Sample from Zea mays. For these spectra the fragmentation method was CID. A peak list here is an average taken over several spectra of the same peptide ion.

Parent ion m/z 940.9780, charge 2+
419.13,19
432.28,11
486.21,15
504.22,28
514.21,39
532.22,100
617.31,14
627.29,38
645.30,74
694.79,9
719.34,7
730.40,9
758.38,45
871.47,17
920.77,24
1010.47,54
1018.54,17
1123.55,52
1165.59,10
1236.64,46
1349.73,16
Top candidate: ESSDIIILDDNFSSVVK
Est. probability: 90%
Other candidates: none found
Molecular formula: C82H133N19O31 | Monoisotopic mass: 1879.9415 Da
Interpreted peaks:
432.28,y4
504.22,a5
514.21,b5-H2O
532.22,b5
617.31,a6
627.29,b6-H2O
645.30,b6
730.40,a7
758.38,b7
871.47,b8
1010.47,y9
1123.55,y10
1236.64,y11